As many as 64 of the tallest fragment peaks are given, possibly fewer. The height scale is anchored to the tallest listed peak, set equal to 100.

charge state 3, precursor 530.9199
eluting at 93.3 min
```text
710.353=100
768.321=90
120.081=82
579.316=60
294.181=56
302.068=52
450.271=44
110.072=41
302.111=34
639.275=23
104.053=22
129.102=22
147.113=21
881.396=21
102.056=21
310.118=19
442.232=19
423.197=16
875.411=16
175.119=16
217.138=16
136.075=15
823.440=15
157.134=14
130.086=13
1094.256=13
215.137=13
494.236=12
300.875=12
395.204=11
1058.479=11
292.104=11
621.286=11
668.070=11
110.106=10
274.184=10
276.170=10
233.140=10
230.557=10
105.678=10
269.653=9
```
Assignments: [(710.353, "y6"), (768.321, "b7"), (120.081, "imm. F"), (579.316, "y5"), (294.181, "y2"), (450.271, "y4"), (110.072, "imm. H"), (639.275, "b6"), (104.053, "imm. M"), (129.102, "y1-18"), (147.113, "y1"), (881.396, "b8"), (102.056, "imm. E"), (310.118, "b3"), (423.197, "b4"), (823.440, "y7"), (130.086, "y1-17"), (395.204, "a4"), (292.104, "b3-18"), (276.170, "y2-18")]
Peptide call: N[Deamidated]HGISEELMEGVFK, 98%
Precursor mass error: -1.1 ppm | Share of listed intensity explained: 68% | Bonds covered: 9 of 13 | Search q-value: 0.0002

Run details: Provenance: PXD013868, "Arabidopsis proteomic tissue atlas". Species: Arabidopsis thaliana. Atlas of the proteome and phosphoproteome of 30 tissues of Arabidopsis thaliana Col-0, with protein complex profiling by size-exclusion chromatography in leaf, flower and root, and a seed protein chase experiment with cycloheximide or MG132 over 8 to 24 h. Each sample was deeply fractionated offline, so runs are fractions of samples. Tissues homogenized, trypsin digested; full proteome fractionated by hydrophilic strong anion exchange (24 fractions), phosphopeptides IMAC-enriched and basic RP fractionated; native SEC (Superose 6, 80 fractions); DDA on Q Exactive HF. Recorded for this sample: strain: Columbia-0; genotype: wild type. Digestion was done with trypsin. Instrument: Q Exactive HF; fragmentation: HCD.